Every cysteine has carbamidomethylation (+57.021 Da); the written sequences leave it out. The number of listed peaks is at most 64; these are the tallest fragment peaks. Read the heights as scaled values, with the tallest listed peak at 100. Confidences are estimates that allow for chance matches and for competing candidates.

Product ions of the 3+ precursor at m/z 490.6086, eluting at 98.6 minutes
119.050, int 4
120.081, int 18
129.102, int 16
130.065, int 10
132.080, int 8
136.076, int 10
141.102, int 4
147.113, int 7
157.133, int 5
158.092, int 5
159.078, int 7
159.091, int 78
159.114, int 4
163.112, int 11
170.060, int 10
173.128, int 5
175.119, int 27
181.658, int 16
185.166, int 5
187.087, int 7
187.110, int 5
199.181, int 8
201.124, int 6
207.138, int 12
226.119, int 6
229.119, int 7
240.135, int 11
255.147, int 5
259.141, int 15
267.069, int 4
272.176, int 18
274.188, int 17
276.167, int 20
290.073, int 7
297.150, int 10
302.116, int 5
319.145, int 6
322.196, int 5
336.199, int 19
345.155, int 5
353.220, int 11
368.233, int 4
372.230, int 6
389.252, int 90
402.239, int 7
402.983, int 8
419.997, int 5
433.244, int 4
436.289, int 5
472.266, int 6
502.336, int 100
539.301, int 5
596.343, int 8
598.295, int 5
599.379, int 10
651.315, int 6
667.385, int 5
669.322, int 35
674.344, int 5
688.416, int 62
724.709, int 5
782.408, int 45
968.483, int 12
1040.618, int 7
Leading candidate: DADKPAALWILTR
Confidence: 99%
PTMs: none
Theoretical neutral mass: 1468.8038 Da
Matched intensity: 63%
Species: Mycobacterium tuberculosis
Residues whose order the peaks leave open: D1-K4, P5-A7
Fragment ions: y1 (175.119); y2 (276.167); y3 (389.252); y4 (502.336); y5 (688.416); y9 (1040.618); b7 (669.322); b8 (782.408); b9 (968.483); y1-NH3 (158.092); y2-NH3 (259.141); y3-NH3 (372.230); y5-NH3^2 (336.199); b7-H2O (651.315); a2 (159.078); internal PAA (240.135); internal PAAL (353.220); internal KPAA (368.233); internal PAALW (539.301); immonium W (159.091)

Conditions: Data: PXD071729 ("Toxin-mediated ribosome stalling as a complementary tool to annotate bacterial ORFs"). Sample species: Mycobacterium tuberculosis H37Rv. Digestion of the proteins employed trypsin. MS/MS acquired on Orbitrap Eclipse.